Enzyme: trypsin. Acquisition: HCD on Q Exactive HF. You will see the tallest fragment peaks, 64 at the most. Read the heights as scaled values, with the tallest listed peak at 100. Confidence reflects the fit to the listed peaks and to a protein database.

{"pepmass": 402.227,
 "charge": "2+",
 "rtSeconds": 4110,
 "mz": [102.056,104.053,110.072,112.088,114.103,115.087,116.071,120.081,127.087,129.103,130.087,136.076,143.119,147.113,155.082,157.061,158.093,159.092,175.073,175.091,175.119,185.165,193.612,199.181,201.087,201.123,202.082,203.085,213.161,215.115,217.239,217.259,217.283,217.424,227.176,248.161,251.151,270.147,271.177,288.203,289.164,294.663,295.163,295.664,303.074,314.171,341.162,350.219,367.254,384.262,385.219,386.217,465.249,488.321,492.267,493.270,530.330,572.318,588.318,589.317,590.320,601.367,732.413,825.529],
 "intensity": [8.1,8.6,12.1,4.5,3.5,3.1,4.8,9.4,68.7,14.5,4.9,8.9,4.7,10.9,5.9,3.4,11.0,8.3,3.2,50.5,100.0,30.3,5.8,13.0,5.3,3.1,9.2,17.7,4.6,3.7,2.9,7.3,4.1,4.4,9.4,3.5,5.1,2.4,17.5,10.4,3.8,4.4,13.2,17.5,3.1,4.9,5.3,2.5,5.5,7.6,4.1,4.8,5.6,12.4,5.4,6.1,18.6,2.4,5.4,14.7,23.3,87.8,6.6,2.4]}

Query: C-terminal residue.
Arginine [R].

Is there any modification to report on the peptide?
Nope.

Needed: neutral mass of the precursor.
Subtract 1.00728 from the m/z and multiply the result by 2: 802.439 Da.

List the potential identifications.
AMAEILR (prob. 99%)

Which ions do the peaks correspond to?
Imm-E: 102.056
Imm-M: 104.053
Imm-R-NH3: 112.088
y1-NH3: 158.093
a2: 175.091
y1: 175.119
int. IL-CO: 199.181
int. AE: 201.087
b2: 203.085
int. IL: 227.176
y2-NH3: 271.177
y2: 288.203
int. AEI: 314.171
y3-NH3: 384.262
y4: 530.330
y5: 601.367
y6: 732.413

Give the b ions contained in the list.
b2.